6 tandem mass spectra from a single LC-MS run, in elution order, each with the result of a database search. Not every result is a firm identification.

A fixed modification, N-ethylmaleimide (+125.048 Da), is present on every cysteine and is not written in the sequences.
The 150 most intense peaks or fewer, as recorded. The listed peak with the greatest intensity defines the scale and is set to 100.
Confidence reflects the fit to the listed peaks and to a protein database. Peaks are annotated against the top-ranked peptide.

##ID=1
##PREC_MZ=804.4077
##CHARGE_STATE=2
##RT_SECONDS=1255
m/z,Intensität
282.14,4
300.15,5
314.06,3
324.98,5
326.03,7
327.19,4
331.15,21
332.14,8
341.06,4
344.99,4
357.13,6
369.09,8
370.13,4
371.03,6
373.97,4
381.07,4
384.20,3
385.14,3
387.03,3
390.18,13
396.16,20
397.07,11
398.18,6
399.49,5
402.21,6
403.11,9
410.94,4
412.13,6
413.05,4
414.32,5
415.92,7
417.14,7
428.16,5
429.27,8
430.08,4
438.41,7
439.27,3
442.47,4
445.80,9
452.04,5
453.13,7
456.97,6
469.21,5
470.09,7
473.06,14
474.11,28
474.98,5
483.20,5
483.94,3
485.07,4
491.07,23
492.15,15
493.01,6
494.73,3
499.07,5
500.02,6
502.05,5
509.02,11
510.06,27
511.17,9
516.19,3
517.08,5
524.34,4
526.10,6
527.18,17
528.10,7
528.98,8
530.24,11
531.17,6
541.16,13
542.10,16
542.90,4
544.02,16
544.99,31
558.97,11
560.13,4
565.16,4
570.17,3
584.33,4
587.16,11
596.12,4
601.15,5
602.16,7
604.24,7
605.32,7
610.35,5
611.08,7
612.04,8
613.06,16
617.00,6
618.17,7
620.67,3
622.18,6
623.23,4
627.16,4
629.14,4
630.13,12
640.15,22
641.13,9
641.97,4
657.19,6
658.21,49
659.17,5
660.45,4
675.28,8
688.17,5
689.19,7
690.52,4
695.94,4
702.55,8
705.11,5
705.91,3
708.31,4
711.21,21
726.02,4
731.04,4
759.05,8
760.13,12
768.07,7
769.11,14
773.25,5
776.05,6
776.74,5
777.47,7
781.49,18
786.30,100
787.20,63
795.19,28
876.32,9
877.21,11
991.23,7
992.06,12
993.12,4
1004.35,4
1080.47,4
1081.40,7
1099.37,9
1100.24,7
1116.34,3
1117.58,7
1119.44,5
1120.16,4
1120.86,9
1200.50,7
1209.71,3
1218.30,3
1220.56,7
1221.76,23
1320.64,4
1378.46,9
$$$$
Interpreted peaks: -
Putative IDs: unassigned

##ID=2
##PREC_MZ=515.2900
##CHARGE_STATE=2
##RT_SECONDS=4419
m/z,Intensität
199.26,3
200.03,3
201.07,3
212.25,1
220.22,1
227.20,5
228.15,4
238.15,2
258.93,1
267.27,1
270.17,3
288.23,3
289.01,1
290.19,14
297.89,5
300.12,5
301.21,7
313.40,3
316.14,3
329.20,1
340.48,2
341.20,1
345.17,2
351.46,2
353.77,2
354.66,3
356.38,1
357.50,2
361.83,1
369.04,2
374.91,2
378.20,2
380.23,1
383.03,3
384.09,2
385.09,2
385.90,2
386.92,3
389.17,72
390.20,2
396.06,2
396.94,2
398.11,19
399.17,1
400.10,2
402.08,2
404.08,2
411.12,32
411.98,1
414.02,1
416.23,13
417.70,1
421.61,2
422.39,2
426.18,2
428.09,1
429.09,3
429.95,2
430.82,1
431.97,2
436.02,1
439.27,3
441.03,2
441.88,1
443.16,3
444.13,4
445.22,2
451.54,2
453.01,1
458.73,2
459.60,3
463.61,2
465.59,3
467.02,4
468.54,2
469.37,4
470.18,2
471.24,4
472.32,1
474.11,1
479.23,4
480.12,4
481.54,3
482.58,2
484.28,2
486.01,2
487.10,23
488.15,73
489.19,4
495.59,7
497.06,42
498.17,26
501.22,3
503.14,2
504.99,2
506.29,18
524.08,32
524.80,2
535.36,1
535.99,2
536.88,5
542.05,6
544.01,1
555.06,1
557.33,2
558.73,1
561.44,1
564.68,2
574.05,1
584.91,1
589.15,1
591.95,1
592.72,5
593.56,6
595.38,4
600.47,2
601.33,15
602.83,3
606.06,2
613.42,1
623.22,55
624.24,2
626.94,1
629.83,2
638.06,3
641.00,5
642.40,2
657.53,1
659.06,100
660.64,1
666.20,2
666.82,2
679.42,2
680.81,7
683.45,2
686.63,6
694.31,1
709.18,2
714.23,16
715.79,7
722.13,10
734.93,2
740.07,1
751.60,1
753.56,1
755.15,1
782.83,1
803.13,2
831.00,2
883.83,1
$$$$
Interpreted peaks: y2 +DR (290.19); y3 +V (389.17); y4 +V (488.15); y5 +L (601.33); y6 +L (714.23); b2 +EW (316.14); b3 +L (429.09); b3-H2O (411.12); b4-H2O (524.08); b5-H2O (623.22); b6-H2O (722.13); precursor-H2O++ (506.29); y3 isotope (390.20); b3-H2O isotope (411.98); y4 isotope (489.19); b5-H2O isotope (624.24)
Putative IDs:
1. EWLLVVDR | moderate

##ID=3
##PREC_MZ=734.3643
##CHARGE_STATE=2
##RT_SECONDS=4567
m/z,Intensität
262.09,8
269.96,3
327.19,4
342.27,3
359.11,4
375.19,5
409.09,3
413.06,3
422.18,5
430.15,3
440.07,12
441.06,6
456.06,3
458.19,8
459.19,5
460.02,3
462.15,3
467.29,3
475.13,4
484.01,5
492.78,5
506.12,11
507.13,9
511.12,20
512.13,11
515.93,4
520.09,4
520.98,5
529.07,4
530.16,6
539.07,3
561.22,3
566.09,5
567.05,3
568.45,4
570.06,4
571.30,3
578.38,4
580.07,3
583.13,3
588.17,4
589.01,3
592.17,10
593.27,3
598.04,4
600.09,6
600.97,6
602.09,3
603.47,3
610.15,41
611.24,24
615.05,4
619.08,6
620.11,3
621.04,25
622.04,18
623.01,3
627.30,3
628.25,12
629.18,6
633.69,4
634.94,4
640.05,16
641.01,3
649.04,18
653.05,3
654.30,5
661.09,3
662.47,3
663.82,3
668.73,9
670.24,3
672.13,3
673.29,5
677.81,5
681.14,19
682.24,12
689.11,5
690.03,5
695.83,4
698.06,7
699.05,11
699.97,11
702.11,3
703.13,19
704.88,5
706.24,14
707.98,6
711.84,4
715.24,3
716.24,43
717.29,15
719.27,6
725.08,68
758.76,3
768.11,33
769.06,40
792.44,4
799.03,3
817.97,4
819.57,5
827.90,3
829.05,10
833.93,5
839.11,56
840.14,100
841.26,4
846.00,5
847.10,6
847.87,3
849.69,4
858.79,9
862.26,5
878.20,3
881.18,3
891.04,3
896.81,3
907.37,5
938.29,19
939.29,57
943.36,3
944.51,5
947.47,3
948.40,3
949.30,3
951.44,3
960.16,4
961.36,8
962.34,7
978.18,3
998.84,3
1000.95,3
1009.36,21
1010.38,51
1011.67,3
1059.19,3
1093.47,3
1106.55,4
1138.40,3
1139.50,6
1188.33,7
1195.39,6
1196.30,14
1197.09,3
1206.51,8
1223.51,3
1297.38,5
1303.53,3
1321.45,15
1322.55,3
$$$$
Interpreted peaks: -
Putative IDs: unknown

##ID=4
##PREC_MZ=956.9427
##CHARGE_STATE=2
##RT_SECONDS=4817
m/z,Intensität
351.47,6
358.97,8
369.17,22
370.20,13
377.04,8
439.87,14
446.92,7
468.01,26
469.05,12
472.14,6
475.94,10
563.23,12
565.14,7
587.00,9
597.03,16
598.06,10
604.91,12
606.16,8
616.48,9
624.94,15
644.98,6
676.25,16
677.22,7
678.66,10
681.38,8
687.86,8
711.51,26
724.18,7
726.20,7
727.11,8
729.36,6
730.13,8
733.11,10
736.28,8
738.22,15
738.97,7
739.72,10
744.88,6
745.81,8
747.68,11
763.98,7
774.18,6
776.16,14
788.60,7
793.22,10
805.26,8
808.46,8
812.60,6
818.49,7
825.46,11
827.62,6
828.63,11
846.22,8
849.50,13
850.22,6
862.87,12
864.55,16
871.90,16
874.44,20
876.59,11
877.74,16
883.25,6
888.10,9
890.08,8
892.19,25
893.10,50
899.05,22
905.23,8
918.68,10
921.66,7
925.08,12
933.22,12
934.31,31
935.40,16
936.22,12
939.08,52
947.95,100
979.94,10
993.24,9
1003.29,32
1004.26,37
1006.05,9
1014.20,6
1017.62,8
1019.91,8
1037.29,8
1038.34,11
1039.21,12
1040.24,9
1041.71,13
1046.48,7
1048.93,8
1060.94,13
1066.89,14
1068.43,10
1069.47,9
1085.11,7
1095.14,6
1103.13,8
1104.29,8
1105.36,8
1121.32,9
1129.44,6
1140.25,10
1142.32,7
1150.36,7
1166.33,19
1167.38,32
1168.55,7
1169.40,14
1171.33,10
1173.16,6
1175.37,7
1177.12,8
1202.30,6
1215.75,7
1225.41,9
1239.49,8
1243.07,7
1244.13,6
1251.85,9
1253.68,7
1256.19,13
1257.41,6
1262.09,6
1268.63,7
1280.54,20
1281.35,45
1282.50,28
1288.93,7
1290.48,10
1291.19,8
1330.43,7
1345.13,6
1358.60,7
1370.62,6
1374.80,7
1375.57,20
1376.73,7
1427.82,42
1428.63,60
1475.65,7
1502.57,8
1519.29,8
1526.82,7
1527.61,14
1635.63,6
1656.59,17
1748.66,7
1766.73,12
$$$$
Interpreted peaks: -
Putative IDs: no reliable match

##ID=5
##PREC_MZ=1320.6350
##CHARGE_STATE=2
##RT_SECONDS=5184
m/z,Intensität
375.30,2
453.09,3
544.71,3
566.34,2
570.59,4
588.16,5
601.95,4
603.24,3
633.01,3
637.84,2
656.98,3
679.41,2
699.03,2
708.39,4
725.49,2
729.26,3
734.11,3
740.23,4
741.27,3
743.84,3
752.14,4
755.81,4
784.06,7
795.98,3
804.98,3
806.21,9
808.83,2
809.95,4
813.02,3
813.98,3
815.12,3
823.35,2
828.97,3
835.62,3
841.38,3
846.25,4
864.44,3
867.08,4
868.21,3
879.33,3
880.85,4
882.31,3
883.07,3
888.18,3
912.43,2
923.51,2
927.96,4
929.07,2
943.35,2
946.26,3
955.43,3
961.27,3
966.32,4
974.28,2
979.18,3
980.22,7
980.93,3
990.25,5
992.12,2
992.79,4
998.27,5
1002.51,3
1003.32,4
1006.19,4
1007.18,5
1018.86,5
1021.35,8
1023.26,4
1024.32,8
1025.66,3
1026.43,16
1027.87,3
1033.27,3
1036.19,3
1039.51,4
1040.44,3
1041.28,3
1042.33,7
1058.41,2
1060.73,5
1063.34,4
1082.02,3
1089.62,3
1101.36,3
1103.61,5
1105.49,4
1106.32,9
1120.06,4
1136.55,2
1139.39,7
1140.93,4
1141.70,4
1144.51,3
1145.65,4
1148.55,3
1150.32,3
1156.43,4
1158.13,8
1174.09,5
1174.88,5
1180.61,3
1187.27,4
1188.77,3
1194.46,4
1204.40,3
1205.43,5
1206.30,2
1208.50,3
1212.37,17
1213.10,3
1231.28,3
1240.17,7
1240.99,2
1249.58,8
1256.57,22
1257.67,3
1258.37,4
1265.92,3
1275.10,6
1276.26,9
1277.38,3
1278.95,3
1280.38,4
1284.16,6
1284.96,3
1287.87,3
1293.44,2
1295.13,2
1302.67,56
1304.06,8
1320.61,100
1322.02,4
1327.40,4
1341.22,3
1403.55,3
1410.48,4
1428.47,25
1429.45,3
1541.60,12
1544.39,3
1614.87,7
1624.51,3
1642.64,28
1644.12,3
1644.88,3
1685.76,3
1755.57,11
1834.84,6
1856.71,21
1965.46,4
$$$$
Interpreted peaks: y7 (806.21); y9 +GY (1026.43); y11 +AD (1212.37); y12 +D (1327.40); y13 +T (1428.47); y14 +L (1541.60); y15 +T (1642.64); y16 +L (1755.57); y17 +T (1856.71); b6 (588.16); b8 +PV (784.06); b10 +TL (998.27); b16 (1614.87); b18 +GY (1834.84); y15-H2O (1624.51); b10-H2O (980.22); y13 isotope (1429.45)
Putative IDs:
1. TDVSGQPVTLTLTDADGYTNEVTDK | high
Order not shown by the fragments: T1-Q6, P7-V8, A15-D16, G17-Y18, T19-K25

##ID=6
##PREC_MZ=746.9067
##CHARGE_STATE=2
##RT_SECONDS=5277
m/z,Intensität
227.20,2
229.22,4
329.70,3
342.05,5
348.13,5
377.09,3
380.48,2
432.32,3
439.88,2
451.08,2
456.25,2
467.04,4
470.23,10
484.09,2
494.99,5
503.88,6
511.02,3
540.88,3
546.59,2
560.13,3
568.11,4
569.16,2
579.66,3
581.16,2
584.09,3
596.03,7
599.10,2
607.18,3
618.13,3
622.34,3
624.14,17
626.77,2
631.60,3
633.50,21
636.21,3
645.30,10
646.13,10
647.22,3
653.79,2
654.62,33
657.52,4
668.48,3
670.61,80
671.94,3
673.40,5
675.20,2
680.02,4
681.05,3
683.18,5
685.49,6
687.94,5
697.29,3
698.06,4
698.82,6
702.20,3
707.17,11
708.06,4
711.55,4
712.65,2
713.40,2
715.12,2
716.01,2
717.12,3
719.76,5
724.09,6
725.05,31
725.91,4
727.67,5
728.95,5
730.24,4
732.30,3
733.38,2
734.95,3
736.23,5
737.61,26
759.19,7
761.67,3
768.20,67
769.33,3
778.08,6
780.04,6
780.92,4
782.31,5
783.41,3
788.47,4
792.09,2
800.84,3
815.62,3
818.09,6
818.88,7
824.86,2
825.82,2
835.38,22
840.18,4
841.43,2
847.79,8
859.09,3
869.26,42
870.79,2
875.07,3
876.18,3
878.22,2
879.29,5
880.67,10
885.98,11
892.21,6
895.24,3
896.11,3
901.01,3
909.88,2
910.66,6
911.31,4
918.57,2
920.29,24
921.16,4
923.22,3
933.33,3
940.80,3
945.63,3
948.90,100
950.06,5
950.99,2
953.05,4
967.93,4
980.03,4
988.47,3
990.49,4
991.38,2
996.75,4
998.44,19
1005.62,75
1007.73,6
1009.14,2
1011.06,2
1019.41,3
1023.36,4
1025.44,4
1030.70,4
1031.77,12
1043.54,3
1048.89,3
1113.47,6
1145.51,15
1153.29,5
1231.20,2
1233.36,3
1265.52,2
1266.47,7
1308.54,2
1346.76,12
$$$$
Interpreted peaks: y4 (470.23); y7 +PSN (768.20); y8 +T (869.26); y9 +E (998.44); y10 +F (1145.51); y11 +Y (1308.54); y11++ (654.62); b3 +AIY (348.13); b5 +FE (624.14); b6 +T (725.05); b9 +PSN (1023.36); b12 +PLL (1346.76); b6-H2O (707.17); precursor-H2O++ (737.61); b6-H2O isotope (708.06); b6 isotope (725.91); y7 isotope (769.33)
Putative IDs:
1. AIYFETPSNPLLK | very high
Order not shown by the fragments: A1-I2, P7-N9, P10-L12

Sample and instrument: Protease used: trypsin. Peptides were fragmented with CID and the spectra were recorded on Orbitrap Fusion Lumos. Fragments were measured at unit resolution, so match them within 0.5 m/z.